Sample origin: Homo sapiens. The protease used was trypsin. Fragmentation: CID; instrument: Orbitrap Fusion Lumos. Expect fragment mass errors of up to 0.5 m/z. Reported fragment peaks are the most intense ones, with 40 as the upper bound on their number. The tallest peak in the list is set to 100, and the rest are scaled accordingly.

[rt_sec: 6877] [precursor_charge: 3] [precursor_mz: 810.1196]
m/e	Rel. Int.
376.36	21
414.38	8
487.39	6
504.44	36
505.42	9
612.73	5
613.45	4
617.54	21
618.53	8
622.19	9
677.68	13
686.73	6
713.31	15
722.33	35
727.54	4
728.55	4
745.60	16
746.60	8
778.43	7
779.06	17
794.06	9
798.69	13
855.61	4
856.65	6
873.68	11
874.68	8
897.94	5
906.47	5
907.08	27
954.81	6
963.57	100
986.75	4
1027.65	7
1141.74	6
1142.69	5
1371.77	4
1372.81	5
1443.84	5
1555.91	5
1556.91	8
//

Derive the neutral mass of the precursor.
M = (m/z − 1.00728) × 3 = 2427.337 Da.

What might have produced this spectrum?
[TMT6plex]-IAPTDQGTQTEALQQLQK[TMT6plex]
P(correct): 99%

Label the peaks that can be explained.
376.36: y1, 504.44: y2, 617.54: y3, 745.60: y4, 873.68: y5, 986.75: y6, 414.38: b2, 1141.74: b9, 622.19: b10^2+, 1371.77: b11, 686.73: b11^2+, 722.33: b12^2+, 1555.91: b13, 906.47: b15^2+, 487.39: y2-NH3, 728.55: y4-NH3, 856.65: y5-NH3, 1556.91: y12-NH3, 677.68: b11-H2O^2+, 713.31: b12-H2O^2+, 505.42: y2 M+1, 618.53: y3 M+1, 746.60: y4 M+1, 874.68: y5 M+1, 1142.69: b9 M+1

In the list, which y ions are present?
y1, y2, y3, y4, y5 and y6.

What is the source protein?
55 kDa erythrocyte membrane protein (MPP1, Q00013), residues 400 to 417.

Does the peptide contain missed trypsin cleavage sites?
No, none.

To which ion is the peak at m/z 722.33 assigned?
m/z 722.33 is due to b12^2+, that is, the first 12 residues (IAPTDQGTQTEA), charge 2+.